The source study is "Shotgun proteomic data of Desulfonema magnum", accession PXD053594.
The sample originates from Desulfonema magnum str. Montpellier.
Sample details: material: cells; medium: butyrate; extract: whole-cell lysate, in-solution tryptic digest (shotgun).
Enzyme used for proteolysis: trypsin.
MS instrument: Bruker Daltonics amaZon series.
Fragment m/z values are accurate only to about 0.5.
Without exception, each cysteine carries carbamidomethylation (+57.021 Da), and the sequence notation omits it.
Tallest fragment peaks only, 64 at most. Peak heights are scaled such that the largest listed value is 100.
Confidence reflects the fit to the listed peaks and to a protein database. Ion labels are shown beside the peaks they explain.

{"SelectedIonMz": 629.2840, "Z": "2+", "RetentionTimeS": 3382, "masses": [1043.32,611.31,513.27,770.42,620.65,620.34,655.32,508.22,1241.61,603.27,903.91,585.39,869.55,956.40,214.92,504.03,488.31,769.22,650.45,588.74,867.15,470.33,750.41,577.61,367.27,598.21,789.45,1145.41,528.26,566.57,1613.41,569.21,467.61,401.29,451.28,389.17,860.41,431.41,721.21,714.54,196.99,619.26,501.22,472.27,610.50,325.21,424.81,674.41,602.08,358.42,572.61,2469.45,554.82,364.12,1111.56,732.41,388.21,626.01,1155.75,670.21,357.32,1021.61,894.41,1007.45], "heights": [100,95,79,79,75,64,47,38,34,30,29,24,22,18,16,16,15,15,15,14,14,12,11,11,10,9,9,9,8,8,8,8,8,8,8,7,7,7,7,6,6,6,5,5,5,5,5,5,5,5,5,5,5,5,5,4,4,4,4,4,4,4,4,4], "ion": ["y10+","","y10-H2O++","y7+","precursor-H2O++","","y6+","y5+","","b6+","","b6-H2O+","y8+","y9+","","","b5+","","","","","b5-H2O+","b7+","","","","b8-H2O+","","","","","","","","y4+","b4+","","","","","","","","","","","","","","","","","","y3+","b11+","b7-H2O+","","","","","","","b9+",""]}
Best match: LTSSVDFGSGCK
Probability: 99%
Also possible: none in contention
Calculated mass: 1256.5707 Da | Error: -13.7 ppm | Share of listed intensity explained: 53% | Cleavages seen: 9 of 11 | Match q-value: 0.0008 | Protein's organism: Desulfonema magnum | Measured neutral mass: 1256.553 Da